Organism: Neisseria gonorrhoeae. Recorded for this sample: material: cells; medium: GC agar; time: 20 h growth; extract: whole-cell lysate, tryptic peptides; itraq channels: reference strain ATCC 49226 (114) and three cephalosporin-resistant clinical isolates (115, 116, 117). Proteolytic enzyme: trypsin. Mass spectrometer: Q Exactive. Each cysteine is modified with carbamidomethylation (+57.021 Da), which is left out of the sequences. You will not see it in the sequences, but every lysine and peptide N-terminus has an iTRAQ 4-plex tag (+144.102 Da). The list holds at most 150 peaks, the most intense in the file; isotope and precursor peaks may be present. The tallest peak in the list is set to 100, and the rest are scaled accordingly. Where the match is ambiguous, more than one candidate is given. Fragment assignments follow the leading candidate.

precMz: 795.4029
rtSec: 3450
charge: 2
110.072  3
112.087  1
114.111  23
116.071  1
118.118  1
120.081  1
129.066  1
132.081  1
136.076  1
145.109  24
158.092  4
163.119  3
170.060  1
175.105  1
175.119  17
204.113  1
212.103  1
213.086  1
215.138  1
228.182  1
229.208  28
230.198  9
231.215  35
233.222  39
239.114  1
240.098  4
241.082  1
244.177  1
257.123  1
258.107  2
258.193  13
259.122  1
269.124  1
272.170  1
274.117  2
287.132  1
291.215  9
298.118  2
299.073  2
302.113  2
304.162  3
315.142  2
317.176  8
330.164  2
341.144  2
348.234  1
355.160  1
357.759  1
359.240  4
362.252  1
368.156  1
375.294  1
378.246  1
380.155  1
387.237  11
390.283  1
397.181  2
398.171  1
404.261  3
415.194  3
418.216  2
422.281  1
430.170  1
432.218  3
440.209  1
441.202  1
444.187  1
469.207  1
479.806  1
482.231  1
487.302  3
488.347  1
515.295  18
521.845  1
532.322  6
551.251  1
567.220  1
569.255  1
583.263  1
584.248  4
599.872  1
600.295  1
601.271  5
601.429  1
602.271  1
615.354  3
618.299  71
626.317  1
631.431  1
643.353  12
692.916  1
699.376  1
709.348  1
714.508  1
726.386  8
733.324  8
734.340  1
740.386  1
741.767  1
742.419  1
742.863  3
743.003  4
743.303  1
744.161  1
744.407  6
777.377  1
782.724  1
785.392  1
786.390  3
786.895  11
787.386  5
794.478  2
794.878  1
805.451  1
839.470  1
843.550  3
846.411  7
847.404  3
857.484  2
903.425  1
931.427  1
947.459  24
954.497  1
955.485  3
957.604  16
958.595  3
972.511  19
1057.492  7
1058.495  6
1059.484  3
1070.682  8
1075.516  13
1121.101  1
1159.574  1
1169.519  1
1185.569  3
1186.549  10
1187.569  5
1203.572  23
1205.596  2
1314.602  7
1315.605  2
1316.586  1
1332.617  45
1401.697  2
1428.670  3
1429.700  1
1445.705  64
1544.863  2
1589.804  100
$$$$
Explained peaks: 1589.804 = parent; 618.299 = y4; 1332.617 = y10; 145.109 = tag ion; 947.459 = y7; 1203.572 = y9; 114.111 = tag reporter; 972.511 = b7; 515.295 = b3; 175.119 = y1; 1075.516 = y8; 258.193 = b1; 643.353 = b4; 387.237 = b2; 786.895 = parent-NH3^2+; 1186.549 = y9-NH3; 230.198 = a1; 733.324 = y5; 726.386 = b5-H2O; 1314.602 = y10-H2O; 846.411 = y6; 744.407 = b5; 601.271 = y4-NH3; 158.092 = y1-NH3; 240.098 = int. EQ-H2O; 359.240 = a2; 432.218 = y3; 487.302 = a3; 304.162 = y2; 1185.569 = y9-H2O; 415.194 = y3-NH3; 615.354 = a4; 955.485 = b7-NH3; 330.164 = int. TLD; 857.484 = b6; 274.117 = int. DW-CO; 302.113 = int. DW; 1315.605 = y10-H2O M+1; 258.107 = int. EQ; 954.497 = b7-H2O; 287.132 = y2-NH3; 257.123 = int. QQ; 600.295 = y4-H2O; 602.271 = y4-NH3 M+1; 839.470 = b6-H2O; 112.087 = imm(R-NH3); 430.170 = int. DWQ; 215.138 = int. TL; 444.187 = int. WQE
Candidates: {"LEQQTLDWQER": "99%"}
Elemental formula: C66[13C]3H108N19[15N]O23
Precursor mass error: -3.4 ppm
Backbone bonds with an ion: 10 of 10
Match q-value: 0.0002
Residues the ladder does not order: none